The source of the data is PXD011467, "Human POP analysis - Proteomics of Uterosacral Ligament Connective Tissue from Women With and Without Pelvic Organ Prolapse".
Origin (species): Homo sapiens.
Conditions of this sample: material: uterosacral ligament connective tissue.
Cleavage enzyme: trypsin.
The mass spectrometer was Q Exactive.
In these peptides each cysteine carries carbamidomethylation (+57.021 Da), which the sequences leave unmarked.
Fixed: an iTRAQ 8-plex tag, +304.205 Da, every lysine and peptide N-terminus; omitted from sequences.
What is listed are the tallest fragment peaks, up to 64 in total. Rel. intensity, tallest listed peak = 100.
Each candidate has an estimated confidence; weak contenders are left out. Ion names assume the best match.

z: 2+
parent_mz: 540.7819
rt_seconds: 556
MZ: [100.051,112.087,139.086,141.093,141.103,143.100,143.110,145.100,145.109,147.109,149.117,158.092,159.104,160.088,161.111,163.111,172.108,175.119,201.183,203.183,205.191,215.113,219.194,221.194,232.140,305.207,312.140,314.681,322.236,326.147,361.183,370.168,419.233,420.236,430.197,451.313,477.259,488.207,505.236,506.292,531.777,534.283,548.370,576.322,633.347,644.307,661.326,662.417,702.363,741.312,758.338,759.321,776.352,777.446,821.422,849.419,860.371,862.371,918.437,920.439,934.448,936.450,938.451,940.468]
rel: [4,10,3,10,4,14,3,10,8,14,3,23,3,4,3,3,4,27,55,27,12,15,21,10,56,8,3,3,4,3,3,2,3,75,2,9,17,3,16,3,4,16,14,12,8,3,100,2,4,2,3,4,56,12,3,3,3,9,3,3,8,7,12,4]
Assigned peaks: {"112.087": "immonium R-NH3", "158.092": "y1-NH3", "175.119": "y1", "215.113": "y2-NH3", "232.140": "y2", "361.183": "y3", "420.236": "b1", "430.197": "y4-H2O", "477.259": "b2", "488.207": "y5-NH3", "505.236": "y5", "531.777": "p-H2O++", "576.322": "b3", "633.347": "b4", "644.307": "y7-NH3", "661.326": "y7", "702.363": "b5-H2O", "849.419": "b6"}
Assignment: DGVGSEGR
Match confidence: confident
Molecular formula: C36[13C]7H73N14[15N]O17 | Precursor mass error: -2.0 ppm | Share of listed intensity explained: 48% | Bond coverage: 7 of 7 | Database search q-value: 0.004 | From protein: Collagen alpha-3(VI) chain (COL6A3, P12111) | Position in protein: 2299-2306 | Protein's organism: Homo sapiens | Neutral mass: 1079.549 Da | Order taken from the database: none